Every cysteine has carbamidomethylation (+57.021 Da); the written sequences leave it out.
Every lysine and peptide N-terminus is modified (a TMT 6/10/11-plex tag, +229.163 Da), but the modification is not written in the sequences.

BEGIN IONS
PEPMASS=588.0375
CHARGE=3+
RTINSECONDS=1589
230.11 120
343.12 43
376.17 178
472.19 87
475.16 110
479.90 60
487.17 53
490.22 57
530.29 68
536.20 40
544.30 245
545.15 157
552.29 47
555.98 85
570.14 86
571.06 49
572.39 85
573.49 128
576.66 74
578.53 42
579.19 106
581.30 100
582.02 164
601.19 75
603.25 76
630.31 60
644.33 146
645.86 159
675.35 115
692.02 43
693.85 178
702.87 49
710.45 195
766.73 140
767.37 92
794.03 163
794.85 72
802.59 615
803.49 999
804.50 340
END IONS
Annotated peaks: {"b1+": 343.12, "y1+": 376.17, "b2+": 472.19, "y2+": 475.16, "b4++": 479.90, "b5++": 544.30, "y6-H2O++": 572.39, "y6++": 581.30, "b3+": 601.19, "b7++": 644.33, "y7++": 645.86, "y4+": 675.35, "b8++": 693.85, "y8++": 710.45}
Proposed peptide: LEEKESLVK
Certainty: high, 99%
PTMs: only the fixed ones
Chemical formula: C71[13C]12H143N14[15N]3O23
Calculated mass: 1761.0856 Da
Matched intensity: 31%
Bond coverage: 7 of 8
Organism: Homo sapiens
Measured neutral mass: 1761.091 Da
Order not shown by the fragments: S6-L7

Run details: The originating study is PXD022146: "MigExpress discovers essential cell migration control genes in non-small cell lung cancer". The sample analysed here came from Homo sapiens. Experimental condition: material: cultured cells (cell lysate); medium: RPMI with 10% FBS. Proteolysis was carried out with trypsin. Fragmentation was carried out by CID, with Orbitrap Fusion Lumos as the instrument. The fragment scans are low resolution (about ±0.5 m/z).